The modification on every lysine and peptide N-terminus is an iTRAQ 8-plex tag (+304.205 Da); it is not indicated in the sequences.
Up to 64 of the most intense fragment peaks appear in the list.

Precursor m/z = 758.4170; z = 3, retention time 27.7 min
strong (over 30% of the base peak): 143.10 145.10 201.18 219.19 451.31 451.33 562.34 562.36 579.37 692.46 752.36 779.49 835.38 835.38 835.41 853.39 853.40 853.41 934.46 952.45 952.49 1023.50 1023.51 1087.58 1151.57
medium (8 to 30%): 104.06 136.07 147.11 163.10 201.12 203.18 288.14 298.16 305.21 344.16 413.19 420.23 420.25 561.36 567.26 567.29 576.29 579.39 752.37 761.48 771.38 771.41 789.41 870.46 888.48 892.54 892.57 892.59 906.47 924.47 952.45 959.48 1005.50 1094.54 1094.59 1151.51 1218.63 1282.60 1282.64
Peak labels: 1151.57 is b9, 934.46 is b6-H2O, 779.49 is y4, 451.31 is y1, 1023.51 is b7, 952.49 is b6, 752.36 is b4, 562.34 is y2-NH3, 853.40 is b5, 579.37 is y2, 835.38 is b5-H2O, 692.46 is y3, 1094.54 is b8, 892.57 is y5, 420.23 is b1, 1282.60 is b10, 561.36 is y2-H2O, 567.26 is b2, 1005.50 is b7-H2O, 305.21 is cleaved tag, 104.06 is imm M, 924.47 is a6, 201.12 is TV internal, 761.48 is y4-H2O, 288.14 is GMV internal
Peptide candidates:
1. DM[Oxidation]GQTVAAGMVISIQK (99%)
Formula: C83[13C]14H169N25[15N]2O30S2
Precursor error: -3.9 ppm
Cleavages seen: 14 of 15
Protein: Elongation factor 1-alpha (tuf, A0A097QW59)
Species: Thermococcus eurythermalis
Stretches of unproven order: G3-Q4

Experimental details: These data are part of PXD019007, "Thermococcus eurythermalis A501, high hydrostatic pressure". The sample originates from Thermococcus eurythermalis. The sample: strain: A501; material: cells; medium: Thermococcales rich medium; genome: CP008887-CP008888. The protein sample was treated with trypsin for digestion. The instrument in this experiment was TripleTOF 5600.